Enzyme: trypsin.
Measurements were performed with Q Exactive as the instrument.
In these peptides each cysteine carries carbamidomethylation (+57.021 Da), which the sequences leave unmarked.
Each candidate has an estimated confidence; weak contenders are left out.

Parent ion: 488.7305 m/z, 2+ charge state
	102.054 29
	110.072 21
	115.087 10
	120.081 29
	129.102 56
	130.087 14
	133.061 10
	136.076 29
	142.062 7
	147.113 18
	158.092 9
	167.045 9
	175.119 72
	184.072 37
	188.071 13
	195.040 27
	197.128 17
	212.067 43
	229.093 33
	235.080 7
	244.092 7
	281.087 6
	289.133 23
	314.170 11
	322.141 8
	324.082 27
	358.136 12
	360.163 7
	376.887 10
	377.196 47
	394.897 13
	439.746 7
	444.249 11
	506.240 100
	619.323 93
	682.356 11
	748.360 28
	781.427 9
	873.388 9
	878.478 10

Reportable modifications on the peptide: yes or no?
No, none.

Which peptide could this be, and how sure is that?
#1 NNEIEAMR (0.99)

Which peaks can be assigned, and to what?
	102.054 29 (E immonium)
	110.072 21 (unknown)
	115.087 10 (unknown)
	120.081 29 (unknown)
	129.102 56 (unknown)
	130.087 14 (unknown)
	133.061 10 (unknown)
	136.076 29 (unknown)
	142.062 7 (unknown)
	147.113 18 (unknown)
	158.092 9 (y1-NH3)
	167.045 9 (unknown)
	175.119 72 (y1)
	184.072 37 (unknown)
	188.071 13 (unknown)
	195.040 27 (unknown)
	197.128 17 (unknown)
	212.067 43 (b2-NH3)
	229.093 33 (b2)
	235.080 7 (unknown)
	244.092 7 (internal NE)
	281.087 6 (unknown)
	289.133 23 (y2-NH3)
	314.170 11 (internal IEA)
	322.141 8 (unknown)
	324.082 27 (unknown)
	358.136 12 (b3)
	360.163 7 (unknown)
	376.887 10 (unknown)
	377.196 47 (y3)
	394.897 13 (unknown)
	439.746 7 (unknown)
	444.249 11 (unknown)
	506.240 100 (y4)
	619.323 93 (y5)
	682.356 11 (unknown)
	748.360 28 (y6)
	781.427 9 (unknown)
	873.388 9 (unknown)
	878.478 10 (unknown)